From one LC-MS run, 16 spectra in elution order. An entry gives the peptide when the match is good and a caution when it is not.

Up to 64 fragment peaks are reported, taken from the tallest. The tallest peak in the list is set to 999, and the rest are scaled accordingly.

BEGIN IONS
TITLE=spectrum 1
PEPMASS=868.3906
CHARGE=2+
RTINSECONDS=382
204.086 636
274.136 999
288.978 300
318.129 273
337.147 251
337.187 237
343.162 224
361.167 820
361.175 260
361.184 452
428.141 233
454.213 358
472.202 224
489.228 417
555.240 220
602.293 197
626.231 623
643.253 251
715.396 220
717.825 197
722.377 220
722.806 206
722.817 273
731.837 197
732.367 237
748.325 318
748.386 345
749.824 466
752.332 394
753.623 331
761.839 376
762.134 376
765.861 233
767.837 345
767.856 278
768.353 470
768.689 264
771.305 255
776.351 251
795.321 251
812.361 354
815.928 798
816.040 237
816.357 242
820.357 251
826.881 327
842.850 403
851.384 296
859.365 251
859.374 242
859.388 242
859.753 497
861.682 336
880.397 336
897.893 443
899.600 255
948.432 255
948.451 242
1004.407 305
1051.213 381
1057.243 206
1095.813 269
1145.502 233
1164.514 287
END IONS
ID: DVQETDTSQKDQSPAS
Estimated confidence: 0.90
Matched intensity: 22%
Bonds covered: 6 of 15
Matched peaks: 274.136: y3, 489.228: y5, 752.332: y14-H2O++, 1004.407: b9, 318.129: TDT internal, 722.817: b13-H2O++, 361.175: y4, 771.305: b7-H2O, 859.374: precursor-H2O++, 732.367: y7, 1145.502: y11-H2O, 343.162: b3, 472.202: b4, 555.240: b5-H2O

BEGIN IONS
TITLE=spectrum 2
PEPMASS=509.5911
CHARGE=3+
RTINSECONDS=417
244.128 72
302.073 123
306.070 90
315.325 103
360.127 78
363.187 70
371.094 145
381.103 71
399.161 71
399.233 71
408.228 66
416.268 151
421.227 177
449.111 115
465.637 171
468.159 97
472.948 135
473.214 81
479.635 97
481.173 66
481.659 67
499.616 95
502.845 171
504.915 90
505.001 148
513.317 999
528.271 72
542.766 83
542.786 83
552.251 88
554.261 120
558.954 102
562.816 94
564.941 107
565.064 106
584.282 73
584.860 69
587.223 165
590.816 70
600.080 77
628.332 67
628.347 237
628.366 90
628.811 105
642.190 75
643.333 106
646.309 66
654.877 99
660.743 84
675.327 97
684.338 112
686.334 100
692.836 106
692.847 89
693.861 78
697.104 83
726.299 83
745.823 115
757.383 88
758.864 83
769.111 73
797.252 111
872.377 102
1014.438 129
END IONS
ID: AAQKENAGEDPGLAR
Estimated confidence: 0.99
Matched intensity: 28%
Bonds covered: 8 of 14
Matched peaks: 513.317: y5, 628.347: y6, 416.268: y4, 1014.438: b10, 684.338: y13-NH3++, 628.811: y12++, 692.847: y13++, 757.383: y7, 528.271: b5, 399.233: b4

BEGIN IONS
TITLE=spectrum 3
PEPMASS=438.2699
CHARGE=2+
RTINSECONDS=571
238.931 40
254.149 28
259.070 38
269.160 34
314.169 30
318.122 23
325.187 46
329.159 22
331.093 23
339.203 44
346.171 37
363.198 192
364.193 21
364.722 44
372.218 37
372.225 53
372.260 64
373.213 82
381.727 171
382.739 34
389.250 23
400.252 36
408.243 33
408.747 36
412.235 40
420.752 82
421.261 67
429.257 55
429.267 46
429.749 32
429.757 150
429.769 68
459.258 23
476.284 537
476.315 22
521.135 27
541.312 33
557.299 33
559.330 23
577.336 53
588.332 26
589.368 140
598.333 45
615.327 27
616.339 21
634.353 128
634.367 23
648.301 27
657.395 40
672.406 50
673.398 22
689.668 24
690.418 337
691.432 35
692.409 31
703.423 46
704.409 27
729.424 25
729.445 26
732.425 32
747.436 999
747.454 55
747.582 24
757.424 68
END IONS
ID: KGTISTRL
Estimated confidence: 0.99
Matched intensity: 54%
Bonds covered: 6 of 7
Matched peaks: 747.436: y7, 476.284: y4, 690.418: y6, 429.757: precursor-NH3++, 589.368: y5, 372.260: a4, 372.225: y3-NH3, 672.406: y6-H2O, 429.267: precursor-H2O++, 400.252: b4, 269.160: b3-H2O, 588.332: b6, 729.424: y7-H2O, 389.250: y3, 459.258: y4-NH3, 673.398: y6-NH3

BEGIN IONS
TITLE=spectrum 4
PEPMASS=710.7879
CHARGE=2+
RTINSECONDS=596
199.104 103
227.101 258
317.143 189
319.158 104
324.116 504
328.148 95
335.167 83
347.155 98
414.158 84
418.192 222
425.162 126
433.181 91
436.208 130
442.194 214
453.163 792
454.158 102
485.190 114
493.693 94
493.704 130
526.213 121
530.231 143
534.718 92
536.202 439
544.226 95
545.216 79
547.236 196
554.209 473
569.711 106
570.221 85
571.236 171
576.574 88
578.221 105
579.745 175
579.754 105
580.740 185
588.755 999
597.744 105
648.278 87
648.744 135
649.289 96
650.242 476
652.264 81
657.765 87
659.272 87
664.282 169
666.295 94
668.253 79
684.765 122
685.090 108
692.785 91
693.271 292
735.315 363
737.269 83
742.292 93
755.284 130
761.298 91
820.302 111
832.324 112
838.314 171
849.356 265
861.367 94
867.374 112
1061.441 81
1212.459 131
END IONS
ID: [-17.0265]-QDPETNSTETSGTA
Estimated confidence: 0.90
Matched intensity: 51%
Bonds covered: 6 of 13
Matched peaks: 453.163: b4, 324.116: b3, 650.242: b6-H2O, 554.209: b5, 536.202: b5-H2O, 735.315: y8-H2O, 849.356: y9-H2O, 227.101: PE internal, 418.192: y5-H2O, 442.194: PETN internal, 547.236: y6-H2O, 317.143: y4-H2O, 838.314: b8-H2O, 1212.459: b12-H2O, 436.208: y5, 755.284: b7, 526.213: a5, 867.374: y9, 347.155: TSGT internal, 328.148: PET internal, 666.295: y7, 648.278: y7-H2O, 737.269: b7-H2O, 668.253: b6

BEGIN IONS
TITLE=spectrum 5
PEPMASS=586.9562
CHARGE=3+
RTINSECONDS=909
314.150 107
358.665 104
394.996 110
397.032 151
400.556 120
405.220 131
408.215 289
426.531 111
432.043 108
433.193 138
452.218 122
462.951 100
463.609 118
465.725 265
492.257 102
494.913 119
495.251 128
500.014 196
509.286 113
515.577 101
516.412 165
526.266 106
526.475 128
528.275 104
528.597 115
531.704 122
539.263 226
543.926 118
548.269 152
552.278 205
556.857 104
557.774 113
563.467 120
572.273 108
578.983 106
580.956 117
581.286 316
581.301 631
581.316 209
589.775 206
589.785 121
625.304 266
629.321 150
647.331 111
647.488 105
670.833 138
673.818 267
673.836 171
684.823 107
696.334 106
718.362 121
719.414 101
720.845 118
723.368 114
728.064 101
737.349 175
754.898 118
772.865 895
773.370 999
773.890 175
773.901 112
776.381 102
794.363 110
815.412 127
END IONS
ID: TLASHHPADFTPAVHAS
Estimated confidence: 0.99
Matched intensity: 50%
Bonds covered: 10 of 16
Matched peaks: 773.370: y15++ isotope, 772.865: y15++, 581.301: y6, 581.286: precursor-NH3+++, 408.215: b8++, 625.304: y12++, 465.725: b9++, 539.263: b10++, 737.349: y14++, 673.836: b13++, 629.321: b6-H2O, 433.193: ASHH internal, 815.412: b8, 589.785: b11++, 580.956: precursor-H2O+++, 723.368: b14++, 647.331: b6, 314.150: y3, 684.823: y13-H2O++, 492.257: b5-H2O, 515.577: y15+++

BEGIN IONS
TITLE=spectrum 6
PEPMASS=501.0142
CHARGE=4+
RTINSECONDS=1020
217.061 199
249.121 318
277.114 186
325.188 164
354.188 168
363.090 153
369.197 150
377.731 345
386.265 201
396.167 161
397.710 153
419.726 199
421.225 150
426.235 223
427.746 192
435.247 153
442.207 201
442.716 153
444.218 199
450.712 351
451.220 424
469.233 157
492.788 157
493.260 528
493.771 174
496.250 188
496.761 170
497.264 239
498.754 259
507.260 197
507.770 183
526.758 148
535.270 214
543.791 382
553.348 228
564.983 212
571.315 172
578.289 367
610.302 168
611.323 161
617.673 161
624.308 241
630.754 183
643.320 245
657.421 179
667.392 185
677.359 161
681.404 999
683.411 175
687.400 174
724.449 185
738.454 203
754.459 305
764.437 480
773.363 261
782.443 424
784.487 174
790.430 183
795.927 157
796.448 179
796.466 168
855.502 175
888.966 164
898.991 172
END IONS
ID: FEKTHEQLTPLVRSAGTS
Estimated confidence: 0.90
Matched intensity: 18%
Bonds covered: 7 of 17
Matched peaks: 578.289: y6, 450.712: b7++, 249.121: a2, 643.320: b5, 442.207: b7-NH3++, 507.260: b8++, 277.114: b2, 790.430: y8, 496.761: precursor-NH3++++, 888.966: b16-H2O++, 677.359: y7, 435.247: y9-H2O++

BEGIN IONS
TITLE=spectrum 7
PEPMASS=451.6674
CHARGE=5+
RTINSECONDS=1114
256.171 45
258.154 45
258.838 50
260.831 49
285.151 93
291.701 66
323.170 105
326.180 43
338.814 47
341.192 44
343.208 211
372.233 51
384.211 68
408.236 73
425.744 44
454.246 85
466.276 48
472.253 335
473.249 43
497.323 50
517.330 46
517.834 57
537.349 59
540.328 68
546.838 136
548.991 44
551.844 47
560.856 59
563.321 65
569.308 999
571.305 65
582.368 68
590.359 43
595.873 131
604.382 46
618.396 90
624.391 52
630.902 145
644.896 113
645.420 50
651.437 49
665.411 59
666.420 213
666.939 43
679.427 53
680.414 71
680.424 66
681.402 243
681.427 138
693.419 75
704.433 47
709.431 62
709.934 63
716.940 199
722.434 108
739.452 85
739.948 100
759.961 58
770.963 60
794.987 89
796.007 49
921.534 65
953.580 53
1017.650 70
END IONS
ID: PAATRPLAAAIRPVATKPEAPR
Estimated confidence: 0.60
Matched peaks: 569.308: y5, 472.253: y4, 343.208: y3, 323.170: b4-H2O, 285.151: y5++, 454.246: y4-H2O, 693.419: b14++, 770.963: b16-NH3++, 326.180: y3-NH3

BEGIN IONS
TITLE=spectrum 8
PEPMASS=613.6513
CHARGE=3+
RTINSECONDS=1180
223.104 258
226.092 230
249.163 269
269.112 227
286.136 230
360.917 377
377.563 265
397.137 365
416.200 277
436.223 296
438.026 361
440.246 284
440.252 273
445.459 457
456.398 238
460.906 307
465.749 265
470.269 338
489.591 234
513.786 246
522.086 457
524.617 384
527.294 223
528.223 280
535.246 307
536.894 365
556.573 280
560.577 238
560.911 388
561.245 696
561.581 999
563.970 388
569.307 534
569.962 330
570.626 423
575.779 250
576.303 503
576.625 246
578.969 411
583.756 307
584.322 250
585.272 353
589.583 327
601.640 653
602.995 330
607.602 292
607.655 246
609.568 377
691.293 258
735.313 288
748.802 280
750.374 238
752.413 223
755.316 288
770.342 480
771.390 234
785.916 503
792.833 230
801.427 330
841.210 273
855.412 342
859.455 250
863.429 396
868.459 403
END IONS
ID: LPVKVTDSGSSEEKLYS
Estimated confidence: 0.60
Matched peaks: 785.916: b15++, 863.429: y16++, 855.412: y7, 535.246: y10-NH3++, 440.252: b9-H2O++, 607.655: precursor-H2O+++, 750.374: y6-H2O, 269.112: y2

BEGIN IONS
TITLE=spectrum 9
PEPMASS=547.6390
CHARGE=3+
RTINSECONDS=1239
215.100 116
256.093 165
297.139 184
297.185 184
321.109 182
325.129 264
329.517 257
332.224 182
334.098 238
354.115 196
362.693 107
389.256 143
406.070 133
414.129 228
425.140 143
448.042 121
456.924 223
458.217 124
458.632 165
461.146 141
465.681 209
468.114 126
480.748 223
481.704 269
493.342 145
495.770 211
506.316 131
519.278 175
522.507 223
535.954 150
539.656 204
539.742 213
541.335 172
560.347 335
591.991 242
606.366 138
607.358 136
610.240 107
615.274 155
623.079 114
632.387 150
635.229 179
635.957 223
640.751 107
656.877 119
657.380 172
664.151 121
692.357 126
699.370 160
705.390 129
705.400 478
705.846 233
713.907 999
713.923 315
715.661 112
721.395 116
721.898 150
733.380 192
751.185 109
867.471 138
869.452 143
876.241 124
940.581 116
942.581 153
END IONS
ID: DVNTDRPGLLDLKGK
Estimated confidence: 0.90
Matched intensity: 19%
Bonds covered: 6 of 14
Matched peaks: 713.907: y13++, 560.347: y5, 332.224: y3, 657.380: y12++ isotope, 606.366: y11++, 705.390: y13-NH3++, 656.877: y12++, 215.100: b2, 940.581: y9

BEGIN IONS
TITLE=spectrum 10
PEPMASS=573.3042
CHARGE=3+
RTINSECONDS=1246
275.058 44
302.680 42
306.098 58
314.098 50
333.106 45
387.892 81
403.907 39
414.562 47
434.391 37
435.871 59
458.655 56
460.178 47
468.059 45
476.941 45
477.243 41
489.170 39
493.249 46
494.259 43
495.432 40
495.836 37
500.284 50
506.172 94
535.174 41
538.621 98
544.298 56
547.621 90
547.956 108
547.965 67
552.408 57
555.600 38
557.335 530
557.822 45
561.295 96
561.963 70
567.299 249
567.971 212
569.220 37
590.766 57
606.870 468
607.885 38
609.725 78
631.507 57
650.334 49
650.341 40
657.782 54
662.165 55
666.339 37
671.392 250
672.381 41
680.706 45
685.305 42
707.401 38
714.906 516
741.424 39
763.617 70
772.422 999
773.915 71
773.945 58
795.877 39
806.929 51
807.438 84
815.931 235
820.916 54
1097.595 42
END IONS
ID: SSDSEVPSRVTEVVVK
Estimated confidence: 0.90
Matched intensity: 54%
Bonds covered: 6 of 15
Matched peaks: 772.422: y14++, 557.335: y10++, 714.906: y13++, 606.870: y11++, 671.392: y12++, 567.299: precursor-H2O+++, 815.931: y15++, 506.172: b5, 807.438: y15-H2O++ isotope, 806.929: y15-H2O++, 476.941: y13+++

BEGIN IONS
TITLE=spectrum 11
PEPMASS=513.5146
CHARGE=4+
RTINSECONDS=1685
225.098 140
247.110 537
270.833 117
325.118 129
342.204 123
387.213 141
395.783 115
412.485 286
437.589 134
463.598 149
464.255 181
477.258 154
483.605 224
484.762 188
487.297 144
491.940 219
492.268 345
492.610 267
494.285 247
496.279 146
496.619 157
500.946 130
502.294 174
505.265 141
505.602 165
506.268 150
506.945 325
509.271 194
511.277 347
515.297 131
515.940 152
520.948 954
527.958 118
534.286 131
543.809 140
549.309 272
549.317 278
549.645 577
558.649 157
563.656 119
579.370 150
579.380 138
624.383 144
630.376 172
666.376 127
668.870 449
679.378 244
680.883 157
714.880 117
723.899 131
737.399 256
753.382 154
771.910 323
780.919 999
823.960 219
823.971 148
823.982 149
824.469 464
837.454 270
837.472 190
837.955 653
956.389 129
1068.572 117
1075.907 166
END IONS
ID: GEKARPALEDLRHSLMPM
Estimated confidence: 0.90
Matched intensity: 32%
Bonds covered: 6 of 17
Matched peaks: 780.919: b14++, 520.948: b14+++, 247.110: y2, 668.870: b12++, 771.910: b14-H2O++, 837.454: b15++, 737.399: b13++, 494.285: LRHS internal, 491.940: b13+++, 509.271: precursor-NH3++++, 558.649: b15+++, 534.286: b10++

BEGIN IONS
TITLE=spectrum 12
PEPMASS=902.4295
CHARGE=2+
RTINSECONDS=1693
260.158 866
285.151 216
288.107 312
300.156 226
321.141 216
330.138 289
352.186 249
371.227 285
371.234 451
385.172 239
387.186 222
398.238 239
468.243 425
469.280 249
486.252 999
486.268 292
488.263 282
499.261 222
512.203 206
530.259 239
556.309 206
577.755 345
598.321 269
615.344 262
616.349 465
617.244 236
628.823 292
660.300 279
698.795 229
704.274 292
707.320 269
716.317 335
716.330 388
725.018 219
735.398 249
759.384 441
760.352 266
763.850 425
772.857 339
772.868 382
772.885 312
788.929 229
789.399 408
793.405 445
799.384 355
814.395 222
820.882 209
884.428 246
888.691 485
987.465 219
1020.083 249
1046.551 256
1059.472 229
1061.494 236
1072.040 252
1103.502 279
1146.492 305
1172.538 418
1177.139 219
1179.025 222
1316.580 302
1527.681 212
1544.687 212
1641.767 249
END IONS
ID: IDAVSPTDSESSAGNILQ
Estimated confidence: 0.90
Matched intensity: 28%
Bonds covered: 6 of 17
Matched peaks: 486.252: b5, 260.158: y2, 468.243: b5-H2O, 789.399: y8, 799.384: b8, 330.138: SAGN internal, 1103.502: y11-NH3, 598.321: y6-NH3, 615.344: y6, 398.238: GNIL internal, 300.156: b3, 987.465: y10-H2O, 285.151: GNI internal, 1527.681: b16-NH3, 1544.687: b16

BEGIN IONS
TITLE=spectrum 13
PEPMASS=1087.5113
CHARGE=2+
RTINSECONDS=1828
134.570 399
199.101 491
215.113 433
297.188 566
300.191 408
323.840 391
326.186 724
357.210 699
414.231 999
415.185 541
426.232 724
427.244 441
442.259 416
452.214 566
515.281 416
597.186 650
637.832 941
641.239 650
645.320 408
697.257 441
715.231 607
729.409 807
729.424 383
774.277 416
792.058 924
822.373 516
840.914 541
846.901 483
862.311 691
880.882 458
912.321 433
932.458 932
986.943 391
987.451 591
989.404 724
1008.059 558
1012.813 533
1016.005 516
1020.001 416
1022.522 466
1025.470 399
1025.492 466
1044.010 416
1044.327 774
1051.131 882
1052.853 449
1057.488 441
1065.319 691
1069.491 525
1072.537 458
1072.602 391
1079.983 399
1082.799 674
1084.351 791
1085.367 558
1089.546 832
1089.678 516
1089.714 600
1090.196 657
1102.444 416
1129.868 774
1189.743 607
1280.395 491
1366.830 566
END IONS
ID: EVGEDEDSAGLQSQTLTGGPIA
Estimated confidence: 0.90
Matched intensity: 15%
Bonds covered: 8 of 21
Matched peaks: 414.231: y5, 729.409: y8, 357.210: y4, 641.239: b6-H2O, 415.185: b4, 515.281: y6, 774.277: b7, 1102.444: b11, 300.191: y3

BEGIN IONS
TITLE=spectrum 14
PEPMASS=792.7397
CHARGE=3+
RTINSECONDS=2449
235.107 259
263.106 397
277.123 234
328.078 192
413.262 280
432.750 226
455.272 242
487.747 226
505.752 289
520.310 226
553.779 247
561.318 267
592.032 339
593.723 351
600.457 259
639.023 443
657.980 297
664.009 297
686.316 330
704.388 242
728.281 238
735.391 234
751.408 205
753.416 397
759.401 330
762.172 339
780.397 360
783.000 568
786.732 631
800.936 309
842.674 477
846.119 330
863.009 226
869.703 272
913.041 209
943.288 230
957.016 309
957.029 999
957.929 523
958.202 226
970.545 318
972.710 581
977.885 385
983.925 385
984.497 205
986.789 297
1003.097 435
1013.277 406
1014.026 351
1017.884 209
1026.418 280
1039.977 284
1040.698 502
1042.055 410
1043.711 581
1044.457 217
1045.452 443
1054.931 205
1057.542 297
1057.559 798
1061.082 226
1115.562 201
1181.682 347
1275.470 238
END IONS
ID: FDSDPITVVLPEEVSKDNPKF
Estimated confidence: 0.60
Matched peaks: 1057.559: y19++, 786.732: precursor-H2O+++, 263.106: b2, 1014.026: y18++, 800.936: y14++, 235.107: a2, 751.408: y13++, 984.497: b18-H2O++

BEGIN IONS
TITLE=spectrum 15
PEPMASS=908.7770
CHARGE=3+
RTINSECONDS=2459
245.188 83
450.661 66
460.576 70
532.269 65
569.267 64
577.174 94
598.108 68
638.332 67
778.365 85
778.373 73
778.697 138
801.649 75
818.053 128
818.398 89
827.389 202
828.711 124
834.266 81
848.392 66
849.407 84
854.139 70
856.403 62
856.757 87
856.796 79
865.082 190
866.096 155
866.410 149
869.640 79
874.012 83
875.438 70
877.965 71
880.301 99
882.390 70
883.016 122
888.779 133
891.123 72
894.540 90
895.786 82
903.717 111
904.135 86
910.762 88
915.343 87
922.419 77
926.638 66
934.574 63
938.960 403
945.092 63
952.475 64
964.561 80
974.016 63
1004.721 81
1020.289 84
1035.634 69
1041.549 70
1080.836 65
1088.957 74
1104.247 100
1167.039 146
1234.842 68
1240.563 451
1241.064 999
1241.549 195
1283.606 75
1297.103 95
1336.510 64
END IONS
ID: YKPFDRILTEQNQDQPEDDFII
Estimated confidence: 0.60
Matched peaks: 1241.064: b20++ isotope, 1240.563: b20++, 938.960: b15++, 866.410: b14-NH3++, 1167.039: b19++, 1297.103: b21++, 245.188: y2, 848.392: y7

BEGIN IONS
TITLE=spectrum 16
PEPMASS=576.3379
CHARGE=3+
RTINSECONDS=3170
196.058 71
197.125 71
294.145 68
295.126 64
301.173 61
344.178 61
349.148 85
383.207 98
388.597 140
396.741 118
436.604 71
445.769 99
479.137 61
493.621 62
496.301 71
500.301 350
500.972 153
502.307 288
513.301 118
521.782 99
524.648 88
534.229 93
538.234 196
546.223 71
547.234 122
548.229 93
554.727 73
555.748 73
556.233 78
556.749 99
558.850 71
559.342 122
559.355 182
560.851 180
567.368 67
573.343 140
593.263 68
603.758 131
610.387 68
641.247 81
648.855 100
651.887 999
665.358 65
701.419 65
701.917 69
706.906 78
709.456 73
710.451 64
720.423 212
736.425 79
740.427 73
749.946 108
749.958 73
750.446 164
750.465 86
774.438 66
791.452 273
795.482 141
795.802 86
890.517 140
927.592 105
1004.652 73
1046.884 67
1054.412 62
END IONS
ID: LDPVWLLVAFGRGGVK
Estimated confidence: 0.99
Matched intensity: 41%
Bonds covered: 9 of 15
Matched peaks: 651.887: y12++, 500.301: y14+++, 502.307: y10++, 791.452: y8, 720.423: y7, 750.446: y14++ isotope, 573.343: y6, 890.517: y9, 749.946: y14++, 445.769: y9++, 383.207: PVW internal, 558.850: y11++, 701.917: y13++ isotope, 774.438: y8-NH3, 701.419: y13++

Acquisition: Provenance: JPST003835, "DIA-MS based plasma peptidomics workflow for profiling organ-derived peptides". Sample from Mus musculus. The study builds a DIA-MS peptidomics workflow for mouse plasma, using organ-derived peptides to make empirical spectral libraries. Peptide extracts from plasma and eleven organs were acquired by DDA and DIA, used to build libraries, and then applied to plasma DIA data. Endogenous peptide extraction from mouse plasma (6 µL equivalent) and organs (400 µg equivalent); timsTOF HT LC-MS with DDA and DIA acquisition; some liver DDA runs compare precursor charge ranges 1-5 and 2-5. Sample details: material: plasma; extract: endogenous peptide extract. Was there a digestion step? No, the peptides were measured without protease treatment. Spectrometer: timsTOF HT.